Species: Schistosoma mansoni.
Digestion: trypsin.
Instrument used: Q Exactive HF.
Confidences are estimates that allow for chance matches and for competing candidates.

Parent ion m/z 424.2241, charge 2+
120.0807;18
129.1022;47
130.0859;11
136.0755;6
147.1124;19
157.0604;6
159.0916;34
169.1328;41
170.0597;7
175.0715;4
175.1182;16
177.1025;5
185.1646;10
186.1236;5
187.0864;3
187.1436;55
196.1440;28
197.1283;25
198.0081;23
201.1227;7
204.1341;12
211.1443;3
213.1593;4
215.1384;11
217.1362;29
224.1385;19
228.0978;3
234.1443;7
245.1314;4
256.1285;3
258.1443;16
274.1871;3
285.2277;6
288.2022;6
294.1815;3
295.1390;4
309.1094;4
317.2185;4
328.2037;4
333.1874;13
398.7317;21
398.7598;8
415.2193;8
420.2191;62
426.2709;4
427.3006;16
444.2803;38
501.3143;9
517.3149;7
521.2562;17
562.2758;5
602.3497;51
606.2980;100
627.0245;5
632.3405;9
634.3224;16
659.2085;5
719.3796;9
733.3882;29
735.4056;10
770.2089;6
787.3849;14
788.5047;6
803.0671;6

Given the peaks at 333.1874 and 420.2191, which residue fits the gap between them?
That is a gap of 87.0317, so it matches serine (S) (residue mass 87.0320).

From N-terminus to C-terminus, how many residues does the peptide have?
The peptide has 7 residues.

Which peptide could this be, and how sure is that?
QLWSGTR
Confidence: secure
Next best: none in contention

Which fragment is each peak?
[(159.09, "Imm-W"), (175.12, "y1"), (224.14, "b2-H2O"), (295.14, "y5-NH3++"), (333.19, "y3"), (415.22, "precursor-H2O++"), (420.22, "y4"), (606.30, "y5"), (719.38, "y6")]